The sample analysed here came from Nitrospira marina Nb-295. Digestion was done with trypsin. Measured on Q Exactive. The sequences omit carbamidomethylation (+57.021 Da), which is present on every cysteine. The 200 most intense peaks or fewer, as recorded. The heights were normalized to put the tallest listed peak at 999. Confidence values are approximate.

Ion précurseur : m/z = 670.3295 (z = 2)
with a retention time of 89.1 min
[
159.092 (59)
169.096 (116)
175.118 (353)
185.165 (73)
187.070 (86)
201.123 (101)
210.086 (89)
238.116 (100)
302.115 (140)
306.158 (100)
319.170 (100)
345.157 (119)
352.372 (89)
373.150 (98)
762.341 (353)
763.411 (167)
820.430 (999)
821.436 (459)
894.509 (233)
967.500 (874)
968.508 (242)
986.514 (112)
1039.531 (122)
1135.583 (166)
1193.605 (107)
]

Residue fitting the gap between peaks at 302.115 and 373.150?
The step is 71.035; alanine (A) has residue mass 71.037 and matches it.

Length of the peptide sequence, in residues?
Residues: 13.

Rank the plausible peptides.
M(ox)GPAFGSMLLSGR
Assignment confidence: 0.99

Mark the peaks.
internal-PA 169.10, y1 175.12, internal-LS 201.12, b3-CH4SO 238.12, b3 302.12, y3 319.17, a4 345.16, b4 373.15, y7 763.41, y8 820.43, y8 isotope 821.44, y9 967.50, y9 isotope 968.51, y11 1135.58